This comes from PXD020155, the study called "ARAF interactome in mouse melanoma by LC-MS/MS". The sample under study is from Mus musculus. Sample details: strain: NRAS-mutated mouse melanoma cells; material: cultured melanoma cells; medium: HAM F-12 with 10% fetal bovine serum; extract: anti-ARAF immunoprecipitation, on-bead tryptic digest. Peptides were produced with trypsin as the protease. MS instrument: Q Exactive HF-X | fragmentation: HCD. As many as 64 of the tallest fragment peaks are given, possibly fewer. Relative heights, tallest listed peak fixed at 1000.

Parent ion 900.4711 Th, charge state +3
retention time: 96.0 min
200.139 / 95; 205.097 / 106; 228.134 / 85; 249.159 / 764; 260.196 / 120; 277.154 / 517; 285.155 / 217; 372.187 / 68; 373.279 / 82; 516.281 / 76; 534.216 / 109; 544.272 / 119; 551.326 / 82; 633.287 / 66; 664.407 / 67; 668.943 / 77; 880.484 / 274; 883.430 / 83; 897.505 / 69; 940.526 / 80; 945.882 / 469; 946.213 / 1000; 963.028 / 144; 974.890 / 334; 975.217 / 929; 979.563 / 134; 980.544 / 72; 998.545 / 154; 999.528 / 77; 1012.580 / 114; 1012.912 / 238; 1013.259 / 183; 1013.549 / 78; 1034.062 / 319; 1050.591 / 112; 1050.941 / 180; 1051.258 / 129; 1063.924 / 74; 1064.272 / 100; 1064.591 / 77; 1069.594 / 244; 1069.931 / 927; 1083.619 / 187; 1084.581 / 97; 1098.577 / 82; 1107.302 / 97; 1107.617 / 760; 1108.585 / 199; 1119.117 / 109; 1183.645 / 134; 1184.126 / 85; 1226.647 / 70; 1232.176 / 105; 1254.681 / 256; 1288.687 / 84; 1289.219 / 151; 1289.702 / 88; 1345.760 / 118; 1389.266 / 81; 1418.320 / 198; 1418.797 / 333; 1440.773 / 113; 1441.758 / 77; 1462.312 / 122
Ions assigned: 551.33 -> y4; 664.41 -> y5 +L; 880.48 -> y7 +SE; 979.56 -> y8 +V; 1050.59 -> y9 +A; 1107.62 -> y10 +G; 1254.68 -> y11 +F; 1440.77 -> y13 +SV; 963.03 -> y18++; 998.55 -> y19++ +A; 1034.06 -> y20++ +A; 1119.12 -> y22++ +AV; 1183.65 -> y23++ +E; 205.10 -> b2 +GF; 534.22 -> b5 +EEA; 633.29 -> b6 +V; 228.13 -> int(GAV)
Rank 1: GFEEAVAAGAKEVSVFGAVSELFTRK
Certainty: 0.99
Next best: none in contention
Modified residues: none | Theoretical neutral mass: 2698.3966 Da | Precursor error: -1.9 ppm | Bonds covered: 15 of 25 | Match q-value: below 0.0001 | Order not fixed by the main ion series: G1-F2, G9-V13, S14-V15, S20-E21, F23-K26